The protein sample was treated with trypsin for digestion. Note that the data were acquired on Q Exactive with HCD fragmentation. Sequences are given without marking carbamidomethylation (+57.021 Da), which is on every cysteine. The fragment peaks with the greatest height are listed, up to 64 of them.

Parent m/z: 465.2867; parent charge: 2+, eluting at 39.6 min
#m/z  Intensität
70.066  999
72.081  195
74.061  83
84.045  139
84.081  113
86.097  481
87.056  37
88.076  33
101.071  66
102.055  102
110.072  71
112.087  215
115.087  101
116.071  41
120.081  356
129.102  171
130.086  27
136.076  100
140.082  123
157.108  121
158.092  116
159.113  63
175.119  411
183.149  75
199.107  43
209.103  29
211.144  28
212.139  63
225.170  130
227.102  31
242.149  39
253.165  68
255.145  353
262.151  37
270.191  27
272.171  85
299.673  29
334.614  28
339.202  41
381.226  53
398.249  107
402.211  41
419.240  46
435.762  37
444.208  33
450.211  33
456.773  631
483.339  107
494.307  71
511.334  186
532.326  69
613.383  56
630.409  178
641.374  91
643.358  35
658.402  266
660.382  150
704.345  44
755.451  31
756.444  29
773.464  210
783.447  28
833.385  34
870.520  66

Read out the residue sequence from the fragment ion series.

Precursor m/z 465.2867, charge 2+, neutral mass 928.559 Da.

y series, read from the C-terminus, beginning at water plus a proton (19.018):
y1 175.119: +156.101 = R
y3 419.240: +244.121 = a gap that fits F + P, or L/I + M (order open)
y4 532.326: +113.086 = L/I
y5 660.382: +128.056 = Q
y6 773.464: +113.082 = L/I
Last y ion to MH+: 156.10 = R

From the N-terminus, the b series, with one proton (1.007) as its origin:
b2 270.191: +269.184 = a gap that fits L/I + R (order open)
b3 398.249: +128.058 = Q
b4 511.334: +113.085 = L/I
b6 755.451: +244.117 = a gap that fits F + P, or L/I + M (order open)
The whole peptide (MH+ - H2O) lies 156.10 above the last b ion, matching R

Reading, N- to C-terminus: RLQL[gap 244.117]R (unresolved stretches are given as masses). I and L are not distinguished.

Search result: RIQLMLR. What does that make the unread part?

Gap 244.117 -> ML (244.125)
Calculated mass 928.564 Da; observed 928.559 Da.

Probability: 0.90
Labelled peaks: 84.045 = immonium Q-NH3, 86.097 = immonium L/I, 101.071 = immonium Q, 112.087 = immonium R-NH3, 157.108 = y1-H2O, 158.092 = y1-NH3, 175.119 = y1, 253.165 = b2-NH3, 270.191 = b2, 381.226 = b3-NH3, 398.249 = b3, 402.211 = y3-NH3, 419.240 = y3, 456.773 = p-NH3^2, 483.339 = a4, 494.307 = b4-NH3, 511.334 = b4, 532.326 = y4, 643.358 = y5-NH3, 660.382 = y5, 755.451 = b6, 756.444 = y6-NH3, 773.464 = y6